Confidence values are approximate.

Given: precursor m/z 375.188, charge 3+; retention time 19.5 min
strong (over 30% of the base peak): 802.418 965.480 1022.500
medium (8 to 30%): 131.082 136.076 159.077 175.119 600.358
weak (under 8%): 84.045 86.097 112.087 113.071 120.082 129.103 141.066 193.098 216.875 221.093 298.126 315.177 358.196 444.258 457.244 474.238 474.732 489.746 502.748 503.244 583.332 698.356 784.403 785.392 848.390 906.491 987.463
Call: TGYSDRPTAR
P(correct): 0.99
Not ruled out: none found
Mods: none
Formula: C46H74N16O17
Monoisotopic mass: 1122.5418 Da
Matched intensity: 91%
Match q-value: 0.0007
From protein: ADP-ribosylation factor GTPase-activating protein 3 (ARFGAP3, Q9NP61)
Organism: Homo sapiens
Observed mass: 1122.542 Da
Residues the ladder does not order: P7-A9
What each peak is: 175.12 -> y1 | 444.26 -> y4 | 600.36 -> y5 | 358.20 -> y6^2 | 802.42 -> y7 | 965.48 -> y8 | 1022.50 -> y9 | 159.08 -> b2 | 583.33 -> y5-NH3 | 698.36 -> y6-NH3 | 784.40 -> y7-H2O | 785.39 -> y7-NH3 | 474.24 -> y8-H2O^2 | 474.73 -> y8-NH3^2 | 502.75 -> y9-H2O^2 | 503.24 -> y9-NH3^2 | 141.07 -> b2-H2O | 131.08 -> a2 | 193.10 -> int. GY-CO | 221.09 -> int. GY | 112.09 -> imm R-NH3 | 136.08 -> imm Y

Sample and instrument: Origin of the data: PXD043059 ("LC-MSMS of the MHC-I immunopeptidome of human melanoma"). Organism: Homo sapiens. Recorded for this sample: extract: MHC class I immunoprecipitated peptides. No enzymatic digestion preceded the measurement of these peptides. Mass spectrometer used: orbitrap.